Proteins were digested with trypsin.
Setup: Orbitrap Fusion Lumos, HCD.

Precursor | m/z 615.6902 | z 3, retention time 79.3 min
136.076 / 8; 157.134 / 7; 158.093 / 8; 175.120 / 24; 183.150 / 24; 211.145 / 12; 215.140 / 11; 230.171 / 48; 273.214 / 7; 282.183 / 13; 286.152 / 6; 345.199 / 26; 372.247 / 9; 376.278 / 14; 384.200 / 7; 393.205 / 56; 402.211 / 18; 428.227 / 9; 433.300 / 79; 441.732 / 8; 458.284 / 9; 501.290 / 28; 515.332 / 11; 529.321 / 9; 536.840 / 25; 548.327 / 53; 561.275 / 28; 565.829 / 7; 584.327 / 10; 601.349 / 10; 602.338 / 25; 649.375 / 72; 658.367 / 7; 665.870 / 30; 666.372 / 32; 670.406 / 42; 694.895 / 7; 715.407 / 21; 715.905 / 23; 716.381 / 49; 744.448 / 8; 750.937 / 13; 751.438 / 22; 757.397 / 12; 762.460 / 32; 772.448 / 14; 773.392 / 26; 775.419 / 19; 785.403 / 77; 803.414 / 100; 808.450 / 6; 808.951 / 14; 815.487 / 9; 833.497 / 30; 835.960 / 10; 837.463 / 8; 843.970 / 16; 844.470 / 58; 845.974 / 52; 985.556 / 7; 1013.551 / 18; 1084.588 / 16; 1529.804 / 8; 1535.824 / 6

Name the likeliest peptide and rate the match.
[TMT6plex]-DLAEDK[TMT6plex]AEVIAGR
Probability: 0.99

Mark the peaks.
{"175.120": "y1 +R", "515.332": "y5", "715.407": "y7 +AE", "536.840": "y8++ +K[TMT6plex]", "750.937": "y12++", "345.199": "b1 +[TMT6plex]-D", "458.284": "b2 +L", "529.321": "b3 +A", "658.367": "b4 +E", "773.392": "b5 +D", "565.829": "b6++ +K[TMT6plex]", "601.349": "b7++ +A", "665.870": "b8++ +E", "158.093": "y1-NH3", "286.152": "y3-NH3", "230.171": "tag ion", "666.372": "b8++ isotope", "751.438": "y12++ isotope"}

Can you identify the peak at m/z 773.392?
mz=773.392; ion=b5; description=the first 5 residues (DLAED), charge 1+

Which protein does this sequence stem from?
Protein O-D-mannosyltransferase (Dhaf_4667, B8FXR3), residues 44 to 56.